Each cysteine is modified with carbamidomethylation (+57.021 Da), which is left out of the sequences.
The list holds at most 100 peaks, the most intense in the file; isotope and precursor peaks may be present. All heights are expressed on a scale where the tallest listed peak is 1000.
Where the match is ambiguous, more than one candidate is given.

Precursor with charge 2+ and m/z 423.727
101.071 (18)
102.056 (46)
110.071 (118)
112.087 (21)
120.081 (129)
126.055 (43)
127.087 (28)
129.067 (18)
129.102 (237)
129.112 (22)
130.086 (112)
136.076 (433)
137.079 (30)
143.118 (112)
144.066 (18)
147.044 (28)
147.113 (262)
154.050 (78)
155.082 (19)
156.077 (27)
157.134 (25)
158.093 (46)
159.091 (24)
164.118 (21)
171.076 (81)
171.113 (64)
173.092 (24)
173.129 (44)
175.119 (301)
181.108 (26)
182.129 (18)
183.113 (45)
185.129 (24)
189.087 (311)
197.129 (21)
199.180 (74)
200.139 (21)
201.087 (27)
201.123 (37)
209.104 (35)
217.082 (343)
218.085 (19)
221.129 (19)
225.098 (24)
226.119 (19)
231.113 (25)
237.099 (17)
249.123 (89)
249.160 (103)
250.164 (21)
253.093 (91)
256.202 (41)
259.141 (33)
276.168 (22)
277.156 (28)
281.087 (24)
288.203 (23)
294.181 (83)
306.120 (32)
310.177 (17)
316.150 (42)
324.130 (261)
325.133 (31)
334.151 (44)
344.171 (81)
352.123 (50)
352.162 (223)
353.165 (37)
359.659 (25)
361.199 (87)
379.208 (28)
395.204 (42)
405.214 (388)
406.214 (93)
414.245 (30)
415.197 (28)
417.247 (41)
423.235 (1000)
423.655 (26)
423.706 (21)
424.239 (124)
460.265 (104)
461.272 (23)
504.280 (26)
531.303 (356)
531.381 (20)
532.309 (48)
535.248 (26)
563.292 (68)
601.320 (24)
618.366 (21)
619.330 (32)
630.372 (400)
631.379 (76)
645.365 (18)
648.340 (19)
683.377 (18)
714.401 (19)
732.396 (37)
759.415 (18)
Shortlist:
1. SEVAVWR	very high, 99%
PTMs: none; Elemental formula: C38H59N11O11; Bonds covered: 6 of 6
Interpreted peaks: 630.372 y5+, 531.303 y4+, 217.082 b2+, 189.087 a2+, 175.119 y1+, 460.265 y3+, 361.199 y2+, 344.171 y2-NH3+, 631.379 y5+ 13C, 532.309 y4+ 13C, 102.056 immonium E, 158.093 y1-NH3+, 316.150 b3+, 159.091 immonium W, 461.272 y3+ 13C, 112.087 immonium R-NH3, 218.085 b2+ 13C, 759.415 y6+

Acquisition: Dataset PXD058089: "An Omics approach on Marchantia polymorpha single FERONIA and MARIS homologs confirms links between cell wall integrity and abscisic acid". Sample from Marchantia polymorpha. Conditions of this sample: run type: fraction series; material: thallus with rhizoids; pooled conditions: Tak-1, Tak-2, Mpfer-1, Mpmri-1; extract: strong cation exchange fractionation; fraction: SCX fraction 8. Digestion enzyme: trypsin. Spectra were recorded on Q Exactive Plus using HCD fragmentation.